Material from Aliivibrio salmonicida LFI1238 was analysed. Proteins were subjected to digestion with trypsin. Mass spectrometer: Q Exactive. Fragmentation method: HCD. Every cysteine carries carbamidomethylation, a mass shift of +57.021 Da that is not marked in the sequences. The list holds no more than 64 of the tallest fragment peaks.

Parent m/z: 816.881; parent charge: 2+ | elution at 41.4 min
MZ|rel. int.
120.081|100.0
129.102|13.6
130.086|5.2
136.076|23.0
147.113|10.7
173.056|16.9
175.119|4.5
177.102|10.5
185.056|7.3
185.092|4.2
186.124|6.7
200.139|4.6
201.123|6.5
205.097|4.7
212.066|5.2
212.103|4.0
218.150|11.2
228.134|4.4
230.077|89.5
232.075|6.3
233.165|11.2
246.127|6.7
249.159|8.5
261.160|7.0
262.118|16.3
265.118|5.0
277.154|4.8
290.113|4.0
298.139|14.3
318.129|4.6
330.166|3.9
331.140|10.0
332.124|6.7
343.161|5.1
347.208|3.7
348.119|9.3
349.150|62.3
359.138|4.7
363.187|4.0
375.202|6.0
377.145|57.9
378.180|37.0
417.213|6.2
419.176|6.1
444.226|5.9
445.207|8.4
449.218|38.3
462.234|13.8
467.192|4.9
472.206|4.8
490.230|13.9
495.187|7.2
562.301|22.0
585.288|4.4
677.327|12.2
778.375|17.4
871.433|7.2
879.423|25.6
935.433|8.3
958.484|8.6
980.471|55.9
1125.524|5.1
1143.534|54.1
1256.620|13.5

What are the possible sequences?
#1 DGGFLYTTTDIACAK - 0.99

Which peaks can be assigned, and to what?
F immonium 120.081; y1-H2O 129.102; y1-NH3 130.086; Y immonium 136.076; y1 147.113; b2 173.056; int. GF-CO 177.102; y2-H2O 200.139; y2-NH3 201.123; int. GF 205.097; b3-H2O 212.066; y2 218.150; b3 230.077; int. AC 232.075; int. FL-CO 233.165; int. LY-CO 249.159; int. FL 261.160; int. GGF 262.118; int. YT 265.118; int. LY 277.154; int. TTD 318.129; int. TDI 330.166; a4 349.150; b4-H2O 359.138; int. GGFL 375.202; b4 377.145; y3 378.180; int. TTTD 419.176; y4 449.218; a5 462.234; b5 490.230; y5 562.301; y6 677.327; y7 778.375; y8 879.423; y9 980.471; y10-H2O 1125.524; y10 1143.534; y11 1256.620

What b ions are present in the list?
b2, b3, b4 and b5.

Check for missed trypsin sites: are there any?
It has none.

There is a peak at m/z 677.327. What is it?
It is y6 at m/z 677.327: the last 6 residues (DIACAK), charge 1+.

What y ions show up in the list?
y1, y2, y3, y4, y5, y6, y7, y8, y9, y10 and y11.